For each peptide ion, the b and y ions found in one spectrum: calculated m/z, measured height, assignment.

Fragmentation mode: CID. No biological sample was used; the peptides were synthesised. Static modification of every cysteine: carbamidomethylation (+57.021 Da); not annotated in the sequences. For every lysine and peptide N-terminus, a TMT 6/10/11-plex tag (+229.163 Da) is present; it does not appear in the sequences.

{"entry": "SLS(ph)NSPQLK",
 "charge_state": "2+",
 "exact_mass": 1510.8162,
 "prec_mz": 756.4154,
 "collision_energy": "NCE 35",
 "mz_array": [317.202,376.276,430.286,489.360,597.285,598.318,617.418,711.328,714.471,798.360,801.503,895.412,915.546,1023.471,1082.544,1136.555,1195.629],
 "intensity_array": [14,41,16,17,2,1,6,9,100,21,24,4,59,7,6,20,2],
 "assignment": ["b1","y1","b2","y2","b3","y8(2+)","y3","b4","y4","b5","y5","b6","y6","b7","y7","b8","y8"]}

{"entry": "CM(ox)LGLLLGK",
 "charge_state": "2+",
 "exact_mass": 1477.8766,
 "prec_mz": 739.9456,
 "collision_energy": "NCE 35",
 "mz_array": [433.297,546.381,659.465,707.342,820.426,829.571,933.510,1046.594],
 "intensity_array": [75,50,50,100,25,50,25,25],
 "assignment": ["y2","y3","y4","b4","b5","y6","b6","b7"]}

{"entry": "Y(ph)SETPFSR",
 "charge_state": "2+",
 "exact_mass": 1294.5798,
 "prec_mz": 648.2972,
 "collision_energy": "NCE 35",
 "mz_array": [262.151,304.164,409.219,473.200,506.272,560.232,607.320,689.274,736.362,790.322,823.394,887.375,1034.443,1121.475],
 "intensity_array": [9,1,5,15,100,11,87,77,4,59,12,2,31,11],
 "assignment": ["y2","y5(2+)","y3","b1","y4","b2","y5","b3","y6","b4","y7","b5","b6","b7"]}

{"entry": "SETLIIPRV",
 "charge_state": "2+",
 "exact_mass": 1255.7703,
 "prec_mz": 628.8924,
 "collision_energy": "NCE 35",
 "mz_array": [274.187,317.202,371.240,446.245,484.324,547.292,570.353,597.408,660.377,710.492,773.461,811.540,886.545,940.583,983.597],
 "intensity_array": [2,11,25,38,19,16,95,27,33,13,94,44,100,11,2],
 "assignment": ["y2","b1","y3","b2","y4","b3","b8(2+)","y5","b4","y6","b5","y7","b6","y8","b7"]}

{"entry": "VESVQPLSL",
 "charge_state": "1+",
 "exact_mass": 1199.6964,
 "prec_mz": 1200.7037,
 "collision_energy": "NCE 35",
 "mz_array": [429.271,458.281,545.313,644.382,772.440,869.493,982.577,1069.609],
 "intensity_array": [1,12,17,25,100,5,26,22],
 "assignment": ["y4","b2","b3","b4","b5","b6","b7","b8"]}

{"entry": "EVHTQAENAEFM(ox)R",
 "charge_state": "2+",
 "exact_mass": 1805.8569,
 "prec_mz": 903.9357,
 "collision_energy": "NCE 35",
 "mz_array": [322.154,359.213,458.281,469.223,569.788,595.340,598.265,605.307,606.769,669.828,675.299,696.388,724.833,743.362,783.345,816.880,824.446,912.388,983.425,1024.526,1111.484,1138.569,1209.606,1212.531,1338.649,1349.590,1448.659,1485.717,1632.753],
 "intensity_array": [2,89,100,35,9,85,11,24,2,48,9,43,22,22,61,13,61,9,48,89,37,20,28,85,83,74,50,11,22],
 "assignment": ["y2","b1","b2","y3","b8(2+)","b3","y4","b9(2+)","y10(2+)","b10(2+)","y11(2+)","b4","y12(2+)","b11(2+)","y6","b12(2+)","b5","y7","y8","b7","y9","b8","b9","y10","b10","y11","y12","b11","b12"]}